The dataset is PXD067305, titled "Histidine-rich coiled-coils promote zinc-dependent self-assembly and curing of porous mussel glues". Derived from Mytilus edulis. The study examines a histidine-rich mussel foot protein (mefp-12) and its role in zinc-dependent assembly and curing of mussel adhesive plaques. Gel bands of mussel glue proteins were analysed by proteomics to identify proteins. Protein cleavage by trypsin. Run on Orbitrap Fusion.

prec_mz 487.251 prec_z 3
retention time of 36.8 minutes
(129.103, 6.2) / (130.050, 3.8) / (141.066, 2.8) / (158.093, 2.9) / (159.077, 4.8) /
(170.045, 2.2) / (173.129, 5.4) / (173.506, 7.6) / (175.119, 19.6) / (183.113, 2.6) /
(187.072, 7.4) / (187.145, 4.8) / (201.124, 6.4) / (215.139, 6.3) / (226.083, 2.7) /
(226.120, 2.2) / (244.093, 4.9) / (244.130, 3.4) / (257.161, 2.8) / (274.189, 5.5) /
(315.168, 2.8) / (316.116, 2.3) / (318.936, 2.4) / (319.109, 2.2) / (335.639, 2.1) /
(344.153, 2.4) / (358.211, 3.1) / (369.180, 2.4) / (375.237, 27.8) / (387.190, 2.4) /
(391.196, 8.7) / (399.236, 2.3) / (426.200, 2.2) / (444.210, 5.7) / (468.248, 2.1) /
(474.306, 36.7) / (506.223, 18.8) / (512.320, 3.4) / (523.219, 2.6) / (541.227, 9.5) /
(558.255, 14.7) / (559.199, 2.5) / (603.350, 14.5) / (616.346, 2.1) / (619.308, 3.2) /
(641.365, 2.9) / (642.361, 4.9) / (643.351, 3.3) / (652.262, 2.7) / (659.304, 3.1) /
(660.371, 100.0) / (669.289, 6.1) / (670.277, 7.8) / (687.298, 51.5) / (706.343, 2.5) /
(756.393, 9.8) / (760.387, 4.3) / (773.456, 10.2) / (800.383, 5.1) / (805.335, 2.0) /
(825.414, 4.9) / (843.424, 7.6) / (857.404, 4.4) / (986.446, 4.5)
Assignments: 660.371 = y6, 687.298 = b6, 474.306 = y4, 375.237 = y3, 175.119 = y1, 558.255 = b5, 603.350 = y5, 773.456 = y7, 541.227 = b5-NH3, 670.277 = b6-NH3, 187.072 = N(deam)A internal, 201.124 = VT internal, 669.289 = b6-H2O, 444.210 = b4, 274.189 = y2, 173.129 = VT-CO internal, 800.383 = b7, 244.093 = EN internal, 642.361 = y6-H2O, 159.077 = N(deam)A-CO internal, 986.446 = b9, 857.404 = b8, 244.130 = b2, 358.211 = y3-NH3, 659.304 = a6, 158.093 = y1-NH3, 315.168 = b3, 257.161 = y2-NH3, 226.083 = EN-H2O internal, 183.113 = VT-H2O internal, 387.190 = GEVT internal, 344.153 = b6^2, 316.116 = N(deam)AE internal, 426.200 = b4-H2O, 226.120 = b2-H2O, 335.639 = b6-NH3^2
Match: KN(deam)AENELGEVTVR
Estimated confidence: 99%
Elemental formula: C60H102N18O24
Theoretical neutral mass: 1458.7314 Da
From protein: Paramyosin (MEDL_24660, A0A8S3RM96)
Residues: 627-639
Organism: Mytilus edulis
Order not fixed by the main ion series: K1-N2